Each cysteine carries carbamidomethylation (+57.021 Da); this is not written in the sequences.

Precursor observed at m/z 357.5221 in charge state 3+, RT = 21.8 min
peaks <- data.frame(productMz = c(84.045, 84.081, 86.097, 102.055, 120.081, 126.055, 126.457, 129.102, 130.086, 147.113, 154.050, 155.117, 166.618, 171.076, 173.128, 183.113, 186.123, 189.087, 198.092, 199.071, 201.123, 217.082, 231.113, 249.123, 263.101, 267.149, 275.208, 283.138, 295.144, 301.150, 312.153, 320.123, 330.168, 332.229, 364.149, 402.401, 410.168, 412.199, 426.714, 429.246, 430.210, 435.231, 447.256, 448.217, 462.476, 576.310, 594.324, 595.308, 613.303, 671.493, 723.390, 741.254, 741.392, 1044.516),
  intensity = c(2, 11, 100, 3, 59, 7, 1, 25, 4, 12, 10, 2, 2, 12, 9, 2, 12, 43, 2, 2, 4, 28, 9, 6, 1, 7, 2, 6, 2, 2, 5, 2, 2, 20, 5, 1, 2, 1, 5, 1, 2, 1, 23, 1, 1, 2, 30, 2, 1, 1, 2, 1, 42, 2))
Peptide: LSEFFDGKK
Posterior probability: 99%
Runners-up: n/a
Formula: C50H75N11O15; Monoisotopic mass: 1069.5444 Da; Precursor error: +0.1 ppm; Explained intensity: 87%; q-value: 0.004; Protein: non-chaperonin molecular chaperone ATPase (SMACR_04972, A0A8S8ZGD3); Protein positions: 439-447; Precursor neutral mass: 1069.544 Da
Fragment assignments:
| m/z | ion |
|---|---|
| 86.10 | Imm-L/I |
| 120.08 | Imm-F |
| 189.09 | int. SE-28 |
| 741.39 | y6 |
| 594.32 | y5 |
| 217.08 | int. SE |
| 129.10 | y1-18 |
| 447.26 | y4 |
| 332.23 | y3 |
| 186.12 | int. GK |
| 147.11 | y1 |
| 84.08 | Imm-K-17 |
| 173.13 | a2 |
| 267.15 | int. FF-28 |
| 426.71 | y7-18^2 |
| 312.15 | b3-18 |
| 364.15 | int. SEF |
| 130.09 | y1-17 |
| 201.12 | b2 |
| 102.06 | Imm-E |
| 576.31 | y5-18 |
| 199.07 | int. SE-18 |
| 295.14 | int. FF |
| 410.17 | int. FFD |
| 166.62 | y3^2 |
| 183.11 | b2-18 |
| 84.05 | Imm-E-18 |
| 301.15 | int. DGK |
| 330.17 | b3 |
| 275.21 | y2 |
| 320.12 | int. FDG |
| 429.25 | y4-18 |
| 448.22 | int. FDGK |
| 263.10 | int. FD |

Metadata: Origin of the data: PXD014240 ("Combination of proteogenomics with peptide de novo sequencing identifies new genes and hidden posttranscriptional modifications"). Sample source (organism): Sordaria macrospora. Proteogenomics study refining the genome annotation of the model fungus Sordaria macrospora by combining database searches, six-frame translation and de novo peptide sequencing. Wild-type mycelium was grown in different media (BMM, CM, SWG) and for different times (2 to 7 days) to cover developmental and physiological states, including detection of A-to-I RNA editing events. Experimental condition: strain: R19027 (wild type); genotype: wild type; genome: PRJNA391581; material: mycelium; time: 7 days; medium: BMM liquid medium; method: trypsin digestion, pH 8. Peptides were generated by digestion with trypsin.